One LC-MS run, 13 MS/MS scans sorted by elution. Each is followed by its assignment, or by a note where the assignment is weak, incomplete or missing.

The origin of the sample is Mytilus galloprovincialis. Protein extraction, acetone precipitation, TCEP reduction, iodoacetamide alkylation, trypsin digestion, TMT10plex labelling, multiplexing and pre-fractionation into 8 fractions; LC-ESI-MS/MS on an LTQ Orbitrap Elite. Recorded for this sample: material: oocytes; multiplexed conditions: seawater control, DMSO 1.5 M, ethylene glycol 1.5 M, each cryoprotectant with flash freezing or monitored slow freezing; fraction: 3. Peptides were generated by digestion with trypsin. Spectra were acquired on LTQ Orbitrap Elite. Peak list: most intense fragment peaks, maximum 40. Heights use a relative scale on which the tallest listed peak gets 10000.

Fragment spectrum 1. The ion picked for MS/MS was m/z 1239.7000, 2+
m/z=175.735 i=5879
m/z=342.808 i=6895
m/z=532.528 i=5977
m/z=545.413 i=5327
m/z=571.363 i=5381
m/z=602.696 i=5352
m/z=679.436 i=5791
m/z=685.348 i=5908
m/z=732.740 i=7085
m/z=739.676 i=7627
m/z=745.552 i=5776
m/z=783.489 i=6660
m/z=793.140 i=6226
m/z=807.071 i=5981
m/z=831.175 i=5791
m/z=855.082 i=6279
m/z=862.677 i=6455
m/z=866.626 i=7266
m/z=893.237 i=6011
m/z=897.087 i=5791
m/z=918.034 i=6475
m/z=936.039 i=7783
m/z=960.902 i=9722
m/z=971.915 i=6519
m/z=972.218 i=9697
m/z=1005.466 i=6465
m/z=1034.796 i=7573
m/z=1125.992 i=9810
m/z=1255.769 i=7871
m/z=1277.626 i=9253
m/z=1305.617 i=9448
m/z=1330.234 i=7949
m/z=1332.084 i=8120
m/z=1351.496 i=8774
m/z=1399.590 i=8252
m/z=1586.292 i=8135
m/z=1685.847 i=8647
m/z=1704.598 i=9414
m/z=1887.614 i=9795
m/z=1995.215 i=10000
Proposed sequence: [TMT6plex]-NLASVDNLDTVGEQIFRK[TMT6plex] picked at isotope +1
Assignment confidence: 0.55
Observed mass: 2477.385 Da (M+1 peak)
Peaks accounted for: 679.436 (y3), 1685.847 (b14)

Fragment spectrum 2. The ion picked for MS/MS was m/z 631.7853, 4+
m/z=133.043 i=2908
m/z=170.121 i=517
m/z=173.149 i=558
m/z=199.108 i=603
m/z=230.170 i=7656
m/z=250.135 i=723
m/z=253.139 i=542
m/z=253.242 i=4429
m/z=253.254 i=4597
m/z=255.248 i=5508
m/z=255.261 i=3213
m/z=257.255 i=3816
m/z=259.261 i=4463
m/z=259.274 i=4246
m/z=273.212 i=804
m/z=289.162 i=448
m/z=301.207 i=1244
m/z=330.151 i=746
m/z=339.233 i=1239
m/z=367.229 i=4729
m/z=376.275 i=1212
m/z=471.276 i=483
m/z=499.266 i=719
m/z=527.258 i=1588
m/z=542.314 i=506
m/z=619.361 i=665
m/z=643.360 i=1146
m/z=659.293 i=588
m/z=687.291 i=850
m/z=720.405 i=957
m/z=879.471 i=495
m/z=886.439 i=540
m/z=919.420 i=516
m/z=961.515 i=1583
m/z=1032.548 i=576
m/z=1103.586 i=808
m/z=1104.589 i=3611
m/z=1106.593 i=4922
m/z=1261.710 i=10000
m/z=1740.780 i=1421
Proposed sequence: [TMT6plex]-HC[Carbamidomethyl]C[Carbamidomethyl]PEGTTC[Carbamidomethyl]DVSSGK[TMT6plex]C[Carbamidomethyl]NP
Assignment confidence: 0.50
Observed mass: 2523.112 Da
Peaks accounted for: 133.043 (imm. C(cam)), 230.170 (intact tag), 339.233 (a1), 367.229 (b1), 499.266 (a2), 527.258 (b2), 659.293 (a3), 687.291 (b3), 919.420 (y15++), 1740.780 (y14)

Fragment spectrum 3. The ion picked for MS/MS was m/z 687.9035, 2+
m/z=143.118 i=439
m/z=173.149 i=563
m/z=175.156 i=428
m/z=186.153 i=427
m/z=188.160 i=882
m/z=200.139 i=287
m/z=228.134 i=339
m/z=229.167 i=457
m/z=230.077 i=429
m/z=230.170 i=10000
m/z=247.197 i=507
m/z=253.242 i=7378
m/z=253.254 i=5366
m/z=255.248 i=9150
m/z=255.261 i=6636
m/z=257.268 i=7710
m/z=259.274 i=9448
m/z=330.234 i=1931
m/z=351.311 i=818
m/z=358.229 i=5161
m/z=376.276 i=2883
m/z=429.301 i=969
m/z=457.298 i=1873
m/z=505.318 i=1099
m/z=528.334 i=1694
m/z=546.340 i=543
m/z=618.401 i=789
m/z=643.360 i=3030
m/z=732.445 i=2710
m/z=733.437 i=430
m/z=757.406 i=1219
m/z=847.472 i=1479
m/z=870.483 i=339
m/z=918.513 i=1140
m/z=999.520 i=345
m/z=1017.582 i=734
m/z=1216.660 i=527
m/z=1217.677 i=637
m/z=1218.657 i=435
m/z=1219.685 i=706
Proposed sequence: [TMT6plex]-QVAN[Deamidated]NIEK[TMT6plex]
Assignment confidence: 0.99
Intensity explained: 40%
Cleavages seen: 7 of 7
Organism: Mytilus galloprovincialis
Observed mass: 1373.792 Da
Peaks accounted for: 230.170 (intact tag), 330.234 (a1), 358.229 (b1), 376.276 (y1), 429.301 (a2), 457.298 (b2), 505.318 (y2), 528.334 (b3), 618.401 (y3), 643.360 (b4), 732.445 (y4), 757.406 (b5), 847.472 (y5), 870.483 (b6), 918.513 (y6), 1017.582 (y7)

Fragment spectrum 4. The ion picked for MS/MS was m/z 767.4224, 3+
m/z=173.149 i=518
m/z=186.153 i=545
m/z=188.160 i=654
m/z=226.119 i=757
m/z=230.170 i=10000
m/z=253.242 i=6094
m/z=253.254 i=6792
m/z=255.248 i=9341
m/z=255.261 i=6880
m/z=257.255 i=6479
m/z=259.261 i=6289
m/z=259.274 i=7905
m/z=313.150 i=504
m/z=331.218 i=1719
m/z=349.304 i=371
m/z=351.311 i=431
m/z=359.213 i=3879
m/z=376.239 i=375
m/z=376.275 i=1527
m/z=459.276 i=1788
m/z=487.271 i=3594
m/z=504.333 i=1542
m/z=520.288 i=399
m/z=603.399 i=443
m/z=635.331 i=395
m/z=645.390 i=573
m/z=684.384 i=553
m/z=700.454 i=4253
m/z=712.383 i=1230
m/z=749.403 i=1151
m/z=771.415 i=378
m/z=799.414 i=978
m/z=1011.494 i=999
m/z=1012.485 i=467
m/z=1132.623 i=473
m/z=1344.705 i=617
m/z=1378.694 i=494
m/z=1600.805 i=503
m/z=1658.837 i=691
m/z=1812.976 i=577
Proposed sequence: no confident match
Observed mass: 2299.245 Da

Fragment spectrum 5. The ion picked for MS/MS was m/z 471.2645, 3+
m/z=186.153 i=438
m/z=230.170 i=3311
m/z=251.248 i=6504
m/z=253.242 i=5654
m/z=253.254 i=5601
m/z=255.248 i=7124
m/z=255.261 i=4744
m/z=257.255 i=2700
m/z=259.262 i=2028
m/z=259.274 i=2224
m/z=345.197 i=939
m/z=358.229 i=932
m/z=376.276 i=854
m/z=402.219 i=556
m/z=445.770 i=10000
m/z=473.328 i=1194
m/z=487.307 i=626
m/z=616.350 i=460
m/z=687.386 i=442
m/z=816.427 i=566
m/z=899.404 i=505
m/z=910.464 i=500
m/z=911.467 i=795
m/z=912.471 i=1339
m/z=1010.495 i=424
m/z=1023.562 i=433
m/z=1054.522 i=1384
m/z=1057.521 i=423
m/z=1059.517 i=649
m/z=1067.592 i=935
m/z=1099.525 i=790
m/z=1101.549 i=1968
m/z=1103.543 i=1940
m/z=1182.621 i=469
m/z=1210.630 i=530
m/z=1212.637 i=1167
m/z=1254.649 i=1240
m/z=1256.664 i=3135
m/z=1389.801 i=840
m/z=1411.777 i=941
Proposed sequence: [TMT6plex]-DGITAETPK[TMT6plex] and a sodium ion in place of a proton (+21.982 Da), position not fixed by the fragments
Assignment confidence: 0.40
Observed mass: 1410.772 Da
Peaks accounted for: 230.170 (intact tag), 345.197 (b1), 376.276 (y1), 402.219 (b2), 473.328 (y2), 487.307 (a3), 616.350 (b4), 687.386 (b5), 1067.592 (y8), 1411.777 (parent)

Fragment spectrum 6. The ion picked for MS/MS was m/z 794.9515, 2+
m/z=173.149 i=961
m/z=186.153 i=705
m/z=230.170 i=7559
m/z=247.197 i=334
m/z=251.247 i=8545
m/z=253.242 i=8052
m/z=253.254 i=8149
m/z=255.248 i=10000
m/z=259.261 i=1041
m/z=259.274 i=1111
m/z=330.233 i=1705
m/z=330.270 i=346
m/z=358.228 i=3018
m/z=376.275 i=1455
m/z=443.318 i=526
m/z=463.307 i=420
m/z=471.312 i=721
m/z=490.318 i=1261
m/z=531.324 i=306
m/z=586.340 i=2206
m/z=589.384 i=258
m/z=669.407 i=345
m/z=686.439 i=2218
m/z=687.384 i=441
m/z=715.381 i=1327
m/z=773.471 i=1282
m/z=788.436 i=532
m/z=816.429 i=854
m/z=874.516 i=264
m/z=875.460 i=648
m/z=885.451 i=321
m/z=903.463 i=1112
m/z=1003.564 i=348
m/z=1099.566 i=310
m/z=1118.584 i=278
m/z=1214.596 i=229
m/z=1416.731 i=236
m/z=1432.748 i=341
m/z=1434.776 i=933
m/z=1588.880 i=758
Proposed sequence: [TMT6plex]-QIDETSPVNK[TMT6plex]
Assignment confidence: 0.99
Intensity explained: 40%
Cleavages seen: 9 of 9
Organism: Mytilus galloprovincialis
Observed mass: 1587.888 Da
Peaks accounted for: 230.170 (intact tag), 330.233 (a1), 358.228 (b1), 376.275 (y1), 443.318 (a2), 471.312 (b2), 490.318 (y2), 586.340 (b3), 589.384 (y3), 669.407 (y4-NH3), 686.439 (y4), 687.384 (a4), 715.381 (b4), 773.471 (y5), 788.436 (a5), 816.429 (b5), 874.516 (y6), 875.460 (a6), 885.451 (b6-H2O), 903.463 (b6), 1003.564 (y7), 1118.584 (y8)

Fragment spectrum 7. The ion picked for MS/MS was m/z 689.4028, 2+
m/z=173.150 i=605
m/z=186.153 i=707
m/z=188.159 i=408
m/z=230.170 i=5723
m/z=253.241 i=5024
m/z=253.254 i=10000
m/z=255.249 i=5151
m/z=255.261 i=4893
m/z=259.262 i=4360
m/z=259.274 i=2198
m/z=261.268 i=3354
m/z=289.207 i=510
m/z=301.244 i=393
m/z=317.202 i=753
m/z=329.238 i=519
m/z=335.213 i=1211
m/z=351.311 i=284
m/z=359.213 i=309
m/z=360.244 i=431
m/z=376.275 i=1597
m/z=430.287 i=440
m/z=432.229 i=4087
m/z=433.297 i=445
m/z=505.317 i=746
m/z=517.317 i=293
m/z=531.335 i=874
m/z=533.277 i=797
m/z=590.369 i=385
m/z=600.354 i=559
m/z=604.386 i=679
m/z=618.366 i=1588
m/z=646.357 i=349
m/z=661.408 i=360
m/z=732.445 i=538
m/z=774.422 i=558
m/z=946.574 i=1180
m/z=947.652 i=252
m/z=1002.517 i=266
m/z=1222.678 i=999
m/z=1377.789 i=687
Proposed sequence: [TMT6plex]-SN[Deamidated]TIQVEK[TMT6plex]
Assignment confidence: 0.99
Intensity explained: 31%
Cleavages seen: 7 of 7
Organism: Mytilus galloprovincialis
Observed mass: 1376.791 Da
Peaks accounted for: 230.170 (intact tag), 289.207 (a1), 317.202 (b1), 376.275 (y1), 432.229 (b2), 505.317 (y2), 533.277 (b3), 604.386 (y3), 618.366 (a4), 646.357 (b4), 732.445 (y4), 774.422 (b5), 946.574 (y6), 1377.789 (parent)

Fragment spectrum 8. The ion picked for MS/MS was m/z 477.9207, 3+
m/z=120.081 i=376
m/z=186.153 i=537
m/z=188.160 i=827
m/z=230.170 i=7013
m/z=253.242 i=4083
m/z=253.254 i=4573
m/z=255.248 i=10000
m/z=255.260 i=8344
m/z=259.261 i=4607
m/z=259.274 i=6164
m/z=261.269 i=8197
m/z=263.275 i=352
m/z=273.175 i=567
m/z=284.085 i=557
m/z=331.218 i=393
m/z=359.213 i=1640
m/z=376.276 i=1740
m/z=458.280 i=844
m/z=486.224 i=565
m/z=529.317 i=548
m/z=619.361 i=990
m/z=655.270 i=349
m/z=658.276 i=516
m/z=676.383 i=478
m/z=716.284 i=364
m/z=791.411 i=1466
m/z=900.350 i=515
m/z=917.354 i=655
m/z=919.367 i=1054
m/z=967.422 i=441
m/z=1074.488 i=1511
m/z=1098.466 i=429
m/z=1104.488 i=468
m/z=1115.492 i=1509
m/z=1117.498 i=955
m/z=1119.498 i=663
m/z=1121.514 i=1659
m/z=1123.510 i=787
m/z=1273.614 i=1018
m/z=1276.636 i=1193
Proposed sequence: [TMT6plex]-EVAFDQDK[TMT6plex] with a sodium ion in place of a proton (+21.982 Da) (unlocalised)
Assignment confidence: 0.40
Observed mass: 1430.740 Da
Peaks accounted for: 120.081 (imm. F), 230.170 (intact tag), 331.218 (a1), 359.213 (b1), 376.276 (y1), 458.280 (b2), 529.317 (b3), 676.383 (b4), 791.411 (b5)

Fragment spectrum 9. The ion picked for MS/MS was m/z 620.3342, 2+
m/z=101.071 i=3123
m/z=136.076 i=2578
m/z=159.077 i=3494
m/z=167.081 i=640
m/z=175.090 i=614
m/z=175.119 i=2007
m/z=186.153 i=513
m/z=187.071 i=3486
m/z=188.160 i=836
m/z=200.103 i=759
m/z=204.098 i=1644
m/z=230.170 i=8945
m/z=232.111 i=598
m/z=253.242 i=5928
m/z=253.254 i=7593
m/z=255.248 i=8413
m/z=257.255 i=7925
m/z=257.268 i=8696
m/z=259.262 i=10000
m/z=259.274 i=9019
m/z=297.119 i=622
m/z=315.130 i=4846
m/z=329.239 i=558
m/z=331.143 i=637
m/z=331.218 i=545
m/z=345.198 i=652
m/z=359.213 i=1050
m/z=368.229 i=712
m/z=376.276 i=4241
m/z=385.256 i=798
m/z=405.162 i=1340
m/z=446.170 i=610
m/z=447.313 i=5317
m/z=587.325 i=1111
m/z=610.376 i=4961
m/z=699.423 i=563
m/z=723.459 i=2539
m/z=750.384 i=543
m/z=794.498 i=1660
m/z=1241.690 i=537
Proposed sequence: DAQMALYAK[TMT6plex]
Assignment confidence: 0.99
Intensity explained: 39%
Cleavages seen: 7 of 8
Organism: Mytilus galloprovincialis
Observed mass: 1238.654 Da
Peaks accounted for: 101.071 (imm. Q), 136.076 (imm. Y), 159.077 (a2), 187.071 (b2), 230.170 (intact tag), 297.119 (b3-H2O), 315.130 (b3), 331.143 (internal AQM), 376.276 (y1), 446.170 (b4), 447.313 (y2), 610.376 (y3), 723.459 (y4), 794.498 (y5)

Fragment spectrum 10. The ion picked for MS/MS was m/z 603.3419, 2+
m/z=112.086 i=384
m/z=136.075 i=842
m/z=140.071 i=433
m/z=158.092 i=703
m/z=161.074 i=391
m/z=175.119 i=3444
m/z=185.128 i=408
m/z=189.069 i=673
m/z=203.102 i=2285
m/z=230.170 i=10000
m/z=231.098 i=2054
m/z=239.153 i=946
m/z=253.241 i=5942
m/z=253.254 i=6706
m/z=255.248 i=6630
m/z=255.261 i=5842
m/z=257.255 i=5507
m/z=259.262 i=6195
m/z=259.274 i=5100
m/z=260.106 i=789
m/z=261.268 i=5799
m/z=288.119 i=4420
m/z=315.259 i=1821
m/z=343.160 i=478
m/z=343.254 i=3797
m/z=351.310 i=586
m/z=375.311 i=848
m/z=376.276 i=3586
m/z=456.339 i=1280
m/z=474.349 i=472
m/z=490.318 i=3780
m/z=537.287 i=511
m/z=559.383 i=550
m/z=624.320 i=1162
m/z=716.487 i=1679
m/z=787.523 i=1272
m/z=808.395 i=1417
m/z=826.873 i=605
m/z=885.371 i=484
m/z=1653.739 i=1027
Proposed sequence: TEGMALLNK[TMT6plex]
Assignment confidence: 0.99
Intensity explained: 29%
Cleavages seen: 6 of 8
Organism: Mytilus galloprovincialis
Observed mass: 1204.669 Da
Peaks accounted for: 203.102 (a2), 230.170 (intact tag), 231.098 (b2), 288.119 (b3), 376.276 (y1), 490.318 (y2), 716.487 (y4), 787.523 (y5)

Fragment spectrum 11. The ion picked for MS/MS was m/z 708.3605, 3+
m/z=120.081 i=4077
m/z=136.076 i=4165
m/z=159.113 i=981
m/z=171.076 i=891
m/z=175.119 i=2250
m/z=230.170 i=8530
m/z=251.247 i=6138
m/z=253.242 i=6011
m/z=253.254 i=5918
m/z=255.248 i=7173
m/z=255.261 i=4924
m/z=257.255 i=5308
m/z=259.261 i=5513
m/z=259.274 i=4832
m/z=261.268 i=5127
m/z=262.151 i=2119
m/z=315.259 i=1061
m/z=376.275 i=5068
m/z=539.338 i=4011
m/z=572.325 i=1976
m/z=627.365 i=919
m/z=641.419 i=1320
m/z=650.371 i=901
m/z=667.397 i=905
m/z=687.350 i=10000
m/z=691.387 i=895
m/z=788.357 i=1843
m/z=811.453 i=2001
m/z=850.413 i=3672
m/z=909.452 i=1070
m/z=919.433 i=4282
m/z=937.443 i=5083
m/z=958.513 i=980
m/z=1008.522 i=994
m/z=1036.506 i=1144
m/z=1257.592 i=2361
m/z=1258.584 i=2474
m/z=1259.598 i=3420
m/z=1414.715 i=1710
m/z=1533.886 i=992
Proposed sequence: [TMT6plex]-LNN[Deamidated]DYSVEFGSQYK[TMT6plex]
Assignment confidence: 0.55
Alternative assignments: [TMT6plex]-LN[Deamidated]NDYSVEFGSQYK[TMT6plex] - 0.40
Positional isomers that this scan does not fully resolve.
Observed mass: 2122.060 Da
Peaks accounted for, assuming the first: 120.081 (imm. F), 136.076 (imm. Y), 230.170 (intact tag), 315.259 (a1), 376.275 (y1), 539.338 (y2), 572.325 (b3), 650.371 (y3-NH3), 667.397 (y3), 687.350 (b4), 811.453 (y5), 850.413 (b5), 909.452 (a6), 919.433 (b6-H2O), 937.443 (b6), 958.513 (y6), 1008.522 (a7), 1036.506 (b7)

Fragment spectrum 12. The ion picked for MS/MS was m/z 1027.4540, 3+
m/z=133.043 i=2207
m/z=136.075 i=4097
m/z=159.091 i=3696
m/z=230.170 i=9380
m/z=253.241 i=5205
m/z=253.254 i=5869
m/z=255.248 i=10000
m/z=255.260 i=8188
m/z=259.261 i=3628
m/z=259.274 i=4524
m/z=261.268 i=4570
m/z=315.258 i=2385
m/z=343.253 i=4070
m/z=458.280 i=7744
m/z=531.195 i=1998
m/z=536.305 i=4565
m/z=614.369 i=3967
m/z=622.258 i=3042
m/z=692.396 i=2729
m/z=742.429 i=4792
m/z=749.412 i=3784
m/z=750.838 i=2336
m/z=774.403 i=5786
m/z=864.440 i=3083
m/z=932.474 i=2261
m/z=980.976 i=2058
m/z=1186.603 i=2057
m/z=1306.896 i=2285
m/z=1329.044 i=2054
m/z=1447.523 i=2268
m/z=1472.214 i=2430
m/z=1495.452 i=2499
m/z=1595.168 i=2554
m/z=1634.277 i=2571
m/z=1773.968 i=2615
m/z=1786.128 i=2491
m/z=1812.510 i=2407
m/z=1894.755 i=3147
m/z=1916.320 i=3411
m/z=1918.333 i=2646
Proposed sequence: [TMT6plex]-LN[Deamidated]GVC[Carbamidomethyl]WETC[Carbamidomethyl]QSGYSDNDN[Deamidated]GGVC[Carbamidomethyl]K[TMT6plex]
Assignment confidence: 0.90
Intensity explained: 38%
Cleavages seen: 8 of 22
Observed mass: 3079.340 Da
Peaks accounted for: 133.043 (imm. C(cam)), 136.075 (imm. Y), 159.091 (imm. W), 230.170 (intact tag), 315.258 (a1), 343.253 (b1), 458.280 (b2), 536.305 (y2), 614.369 (b4), 692.396 (y4), 749.412 (y5), 774.403 (b5), 864.440 (y6)

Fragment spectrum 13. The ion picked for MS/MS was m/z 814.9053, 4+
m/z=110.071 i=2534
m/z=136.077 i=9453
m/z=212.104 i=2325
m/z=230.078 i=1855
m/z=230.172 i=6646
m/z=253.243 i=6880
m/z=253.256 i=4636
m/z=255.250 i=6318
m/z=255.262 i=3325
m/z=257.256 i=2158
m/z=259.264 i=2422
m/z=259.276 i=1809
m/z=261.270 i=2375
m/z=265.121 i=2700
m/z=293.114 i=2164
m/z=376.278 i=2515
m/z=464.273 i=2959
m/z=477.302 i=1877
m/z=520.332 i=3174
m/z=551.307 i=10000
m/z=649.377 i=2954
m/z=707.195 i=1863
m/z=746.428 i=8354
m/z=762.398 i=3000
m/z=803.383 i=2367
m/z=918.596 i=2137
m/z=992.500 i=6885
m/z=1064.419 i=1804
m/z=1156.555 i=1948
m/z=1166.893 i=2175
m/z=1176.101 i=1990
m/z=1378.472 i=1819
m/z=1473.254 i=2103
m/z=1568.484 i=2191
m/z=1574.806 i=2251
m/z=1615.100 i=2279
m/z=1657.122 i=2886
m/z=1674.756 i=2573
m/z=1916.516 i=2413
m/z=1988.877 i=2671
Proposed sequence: [TMT6plex]-AYSPNTEYVYEYEAQLATGMPEGSK[TMT6plex]
Assignment confidence: 0.90
Intensity explained: 42%
Cleavages seen: 8 of 24
Organism: Mytilus galloprovincialis
Observed mass: 3255.592 Da
Peaks accounted for: 136.077 (imm. Y), 230.172 (intact tag), 376.278 (y1), 464.273 (b2), 520.332 (y3), 551.307 (b3), 649.377 (y4), 746.428 (y5), 762.398 (b5), 992.500 (b7)